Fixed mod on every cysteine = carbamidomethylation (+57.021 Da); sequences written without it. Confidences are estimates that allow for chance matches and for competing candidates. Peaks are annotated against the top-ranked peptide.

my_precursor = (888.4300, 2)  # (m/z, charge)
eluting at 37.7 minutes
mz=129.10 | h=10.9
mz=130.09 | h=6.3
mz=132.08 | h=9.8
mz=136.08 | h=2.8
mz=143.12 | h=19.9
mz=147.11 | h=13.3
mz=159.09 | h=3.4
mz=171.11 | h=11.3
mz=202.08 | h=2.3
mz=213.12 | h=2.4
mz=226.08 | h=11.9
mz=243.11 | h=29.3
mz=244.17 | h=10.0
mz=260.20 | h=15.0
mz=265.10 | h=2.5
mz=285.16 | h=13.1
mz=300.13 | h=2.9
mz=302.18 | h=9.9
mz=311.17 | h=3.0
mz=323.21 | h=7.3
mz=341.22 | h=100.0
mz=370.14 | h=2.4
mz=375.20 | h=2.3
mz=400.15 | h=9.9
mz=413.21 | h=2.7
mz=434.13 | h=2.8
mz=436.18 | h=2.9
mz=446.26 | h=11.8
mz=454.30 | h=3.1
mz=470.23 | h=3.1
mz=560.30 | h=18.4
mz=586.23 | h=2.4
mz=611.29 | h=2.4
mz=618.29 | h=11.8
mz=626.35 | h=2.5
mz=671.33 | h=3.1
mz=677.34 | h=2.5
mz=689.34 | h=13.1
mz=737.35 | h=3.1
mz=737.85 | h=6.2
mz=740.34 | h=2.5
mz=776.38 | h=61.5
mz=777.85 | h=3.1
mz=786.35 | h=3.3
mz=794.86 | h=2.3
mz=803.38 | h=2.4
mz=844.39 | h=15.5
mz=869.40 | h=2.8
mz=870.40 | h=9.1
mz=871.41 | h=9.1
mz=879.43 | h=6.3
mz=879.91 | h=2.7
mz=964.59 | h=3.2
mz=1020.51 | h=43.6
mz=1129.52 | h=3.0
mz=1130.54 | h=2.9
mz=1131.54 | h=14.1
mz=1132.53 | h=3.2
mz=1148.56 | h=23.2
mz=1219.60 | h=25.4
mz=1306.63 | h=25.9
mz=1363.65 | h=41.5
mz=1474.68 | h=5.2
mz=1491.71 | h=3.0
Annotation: 147.11 y1, 260.20 y2, 446.26 y4, 560.30 y5, 689.34 y6, 776.38 y7, 1020.51 y9, 1148.56 y10, 1219.60 y11, 1306.63 y12, 1363.65 y13, 1491.71 y14, 803.38 y15 2+, 171.11 b2, 285.16 b3, 413.21 b4, 470.23 b5, 129.10 y1-H2O, 130.09 y1-NH3, 671.33 y6-H2O, 1131.54 y10-NH3, 1474.68 y14-NH3, 737.35 y14-H2O 2+, 737.85 y14-NH3 2+, 794.86 y15-NH3 2+, 869.40 b9-H2O, 143.12 a2, 879.43 p-H2O 2+, 879.91 p-NH3 2+, 243.11 internal-NQ, 300.13 internal-NQG
First choice: GINQGSAQMLSENGELK
Estimated confidence: firm, 99%
Precursor error: -3.7 ppm
Explained intensity: 63%
Bond coverage: 13 of 16
Species: Homo sapiens
Residues the ladder does not order: G1-I2, M9-L10, G14-E15

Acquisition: organism=Homo sapiens. Frag. method: HCD.